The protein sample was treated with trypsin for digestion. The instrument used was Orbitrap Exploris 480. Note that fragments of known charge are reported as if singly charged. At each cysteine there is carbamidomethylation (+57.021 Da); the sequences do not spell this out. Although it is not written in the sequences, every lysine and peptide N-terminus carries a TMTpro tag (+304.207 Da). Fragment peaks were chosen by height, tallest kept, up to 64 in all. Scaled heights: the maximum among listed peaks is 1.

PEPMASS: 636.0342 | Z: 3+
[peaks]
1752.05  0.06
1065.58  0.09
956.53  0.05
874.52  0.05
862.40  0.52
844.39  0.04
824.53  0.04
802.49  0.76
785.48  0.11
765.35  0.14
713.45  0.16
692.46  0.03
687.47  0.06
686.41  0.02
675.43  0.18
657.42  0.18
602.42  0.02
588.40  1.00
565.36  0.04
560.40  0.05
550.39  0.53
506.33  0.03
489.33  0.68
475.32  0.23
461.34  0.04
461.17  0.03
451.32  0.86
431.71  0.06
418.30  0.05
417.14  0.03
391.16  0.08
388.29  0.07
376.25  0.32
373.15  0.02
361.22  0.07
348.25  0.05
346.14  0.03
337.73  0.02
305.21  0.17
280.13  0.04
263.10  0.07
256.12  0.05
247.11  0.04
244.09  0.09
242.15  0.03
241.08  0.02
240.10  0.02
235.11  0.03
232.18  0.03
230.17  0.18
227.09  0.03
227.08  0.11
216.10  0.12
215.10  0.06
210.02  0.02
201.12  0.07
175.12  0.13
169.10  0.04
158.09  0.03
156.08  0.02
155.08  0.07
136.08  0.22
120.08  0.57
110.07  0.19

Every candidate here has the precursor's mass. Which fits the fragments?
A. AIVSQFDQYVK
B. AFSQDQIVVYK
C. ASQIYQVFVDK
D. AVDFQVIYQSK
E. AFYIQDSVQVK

Option A. b and y ions with a match: 9 for A, 3 for B, 2 for C, 3 for D and 3 for E.

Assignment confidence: 99%
Annotated peaks: 451.32: y1, 550.39: y2, 713.45: y3, 956.53: y5, 376.25: b1, 489.33: b2, 588.40: b3, 675.43: b4, 1065.58: b7, 657.42: b4-H2O, 785.48: b5-H2O, 348.25: a1, 461.34: a2, 560.40: a3, 216.10: int(SQ), 235.11: int(FD-CO), 244.09: int(DQ), 263.10: int(FD), 391.16: int(QFD), 120.08: immonium F, 136.08: immonium Y, 305.21: cleaved tag